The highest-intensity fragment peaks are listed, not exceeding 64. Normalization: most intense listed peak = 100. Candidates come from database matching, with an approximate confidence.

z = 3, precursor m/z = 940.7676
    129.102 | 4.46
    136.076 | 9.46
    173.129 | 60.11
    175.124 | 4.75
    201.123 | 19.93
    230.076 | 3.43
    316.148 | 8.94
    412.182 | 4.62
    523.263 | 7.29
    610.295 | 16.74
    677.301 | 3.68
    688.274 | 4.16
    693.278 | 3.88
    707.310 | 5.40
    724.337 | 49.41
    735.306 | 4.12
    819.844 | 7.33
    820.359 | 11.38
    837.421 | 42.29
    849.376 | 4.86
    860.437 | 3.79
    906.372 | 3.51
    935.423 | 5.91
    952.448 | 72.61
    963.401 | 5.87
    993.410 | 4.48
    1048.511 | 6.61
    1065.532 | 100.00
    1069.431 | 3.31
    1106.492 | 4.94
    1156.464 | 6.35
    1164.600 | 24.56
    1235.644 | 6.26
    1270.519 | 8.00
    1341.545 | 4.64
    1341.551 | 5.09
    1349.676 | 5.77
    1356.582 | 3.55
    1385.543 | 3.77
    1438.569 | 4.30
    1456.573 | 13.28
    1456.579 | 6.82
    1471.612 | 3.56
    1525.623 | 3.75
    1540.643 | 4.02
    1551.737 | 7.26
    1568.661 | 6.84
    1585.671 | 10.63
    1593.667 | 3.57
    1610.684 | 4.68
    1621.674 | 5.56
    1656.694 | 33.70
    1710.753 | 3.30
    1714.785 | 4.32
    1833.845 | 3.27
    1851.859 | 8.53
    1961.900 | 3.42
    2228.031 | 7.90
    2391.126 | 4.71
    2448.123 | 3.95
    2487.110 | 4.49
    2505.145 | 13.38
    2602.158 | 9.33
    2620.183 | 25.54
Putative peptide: SLDGGYTFQHYSDNAVLDINSSNFR
Match confidence: confident
Monoisotopic mass: 2819.2787 Da; Precursor error: +0.8 ppm; Intensity explained: 80%; Bonds covered: 17 of 24; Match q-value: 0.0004; Precursor neutral mass: 2819.281 Da; Termini: one end was not made by the enzyme; Order taken from the database: S1-L2, G5-Y6, T7-Q9, S22-R25
Fragment matches: 523.263 y4+ | 610.295 y5+ | 724.337 y6+ | 837.421 y7+ | 952.448 y8+ | 1065.532 y9+ | 1164.600 y10+ | 1235.644 y11+ | 1349.676 y12+ | 1551.737 y14+ | 1714.785 y15+ | 1851.859 y16+ | 2228.031 y19+ | 2448.123 y21+ | 2505.145 y22+ | 2620.183 y23+ | 201.123 b2+ | 316.148 b3+ | 1106.492 b10+ | 1356.582 b12+ | 1471.612 b13+ | 1585.671 b14+ | 1656.694 b15+ | 707.310 y6-NH3+ | 935.423 y8-NH3+ | 1048.511 y9-NH3+ | 1833.845 y16-H2O+ | 1961.900 y17-H2O+ | 2487.110 y22-H2O+ | 2602.158 y23-H2O+ | 412.182 b5-H2O+ | 819.844 b15-H2O++ | 173.129 a2+ | 230.076 internal DN | 136.076 Imm-Y

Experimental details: The digesting enzyme was trypsin.